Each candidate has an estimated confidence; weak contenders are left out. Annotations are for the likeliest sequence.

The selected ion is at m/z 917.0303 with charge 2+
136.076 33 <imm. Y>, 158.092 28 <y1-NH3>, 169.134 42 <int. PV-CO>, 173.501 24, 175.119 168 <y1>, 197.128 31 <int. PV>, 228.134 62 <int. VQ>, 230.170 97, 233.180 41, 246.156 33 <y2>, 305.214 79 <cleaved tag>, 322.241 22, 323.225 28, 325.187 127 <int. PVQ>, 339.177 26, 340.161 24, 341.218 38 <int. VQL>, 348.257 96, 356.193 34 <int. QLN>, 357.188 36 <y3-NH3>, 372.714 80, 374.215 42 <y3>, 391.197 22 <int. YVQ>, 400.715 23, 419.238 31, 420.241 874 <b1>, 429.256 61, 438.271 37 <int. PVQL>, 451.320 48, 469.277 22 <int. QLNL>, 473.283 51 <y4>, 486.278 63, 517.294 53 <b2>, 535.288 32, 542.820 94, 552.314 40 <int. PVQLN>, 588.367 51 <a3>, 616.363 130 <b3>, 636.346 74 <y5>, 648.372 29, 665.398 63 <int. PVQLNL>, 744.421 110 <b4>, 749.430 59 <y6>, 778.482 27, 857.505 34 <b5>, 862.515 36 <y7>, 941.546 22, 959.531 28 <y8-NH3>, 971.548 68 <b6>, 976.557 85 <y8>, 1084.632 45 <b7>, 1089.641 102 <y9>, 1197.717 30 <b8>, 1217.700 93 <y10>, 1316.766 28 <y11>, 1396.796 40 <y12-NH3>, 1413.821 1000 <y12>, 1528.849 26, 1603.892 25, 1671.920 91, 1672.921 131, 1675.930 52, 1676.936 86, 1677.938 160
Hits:
  [TMTpro]-DPVQLNLLYVQAR: very strong
Modified residues: a TMTpro tag on the N-terminus | Elemental formula: C77[13C]7H138N20[15N]2O23 | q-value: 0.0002 | Order taken from the database: none

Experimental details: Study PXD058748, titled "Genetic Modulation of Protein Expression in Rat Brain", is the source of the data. The sample is from Rattus norvegicus. Conditions of this sample: material: whole brain. Proteolysis was carried out with trypsin. Tandem mass spectra were obtained on Orbitrap Fusion by means of HCD fragmentation.